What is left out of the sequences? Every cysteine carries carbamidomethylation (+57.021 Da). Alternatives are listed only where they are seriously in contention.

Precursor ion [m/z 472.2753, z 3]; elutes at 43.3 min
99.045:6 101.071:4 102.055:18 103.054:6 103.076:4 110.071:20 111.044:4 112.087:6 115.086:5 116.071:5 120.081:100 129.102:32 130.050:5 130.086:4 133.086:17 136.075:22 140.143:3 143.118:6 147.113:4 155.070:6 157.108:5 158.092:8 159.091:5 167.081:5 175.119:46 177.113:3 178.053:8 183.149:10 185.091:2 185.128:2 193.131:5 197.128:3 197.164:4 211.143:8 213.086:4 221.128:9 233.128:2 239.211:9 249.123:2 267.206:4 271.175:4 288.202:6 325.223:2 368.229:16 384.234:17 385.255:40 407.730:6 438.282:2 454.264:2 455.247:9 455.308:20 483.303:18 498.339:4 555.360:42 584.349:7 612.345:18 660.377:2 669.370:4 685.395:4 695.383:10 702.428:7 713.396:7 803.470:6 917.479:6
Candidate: RINVETFGLPLR
Confidence in the match: 0.99
Other contenders: none close
Chemical formula: C64H107N19O17 | Precursor mass error: -3.6 ppm | Bond coverage: 9 of 11 | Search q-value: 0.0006 | Residues whose order the peaks leave open: R1-N3
Fragment matches:
immonium E	102.06
immonium R-NH3	112.09
immonium F	120.08
y1-H2O	157.11
y1-NH3	158.09
y1	175.12
LP-CO internal	183.15
y3 2+	193.13
LP internal	211.14
TF-CO internal	221.13
TF internal	249.12
y2-NH3	271.18
y2	288.20
y3-NH3	368.23
b3	384.23
y3	385.26
a4	455.31
b4	483.30
y4	498.34
y5	555.36
a5	584.35
b5	612.35
a6	685.40
b6-H2O	695.38
y6	702.43
b6	713.40
y7	803.47
b8	917.48

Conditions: The sample originates from Xenopus laevis. Conditions of this sample: material: oocyte lysate, cross-linked, size-exclusion void-volume fractions; time: stage II oocyte. Peptides were produced with trypsin as the protease. The peptides were measured on Q Exactive.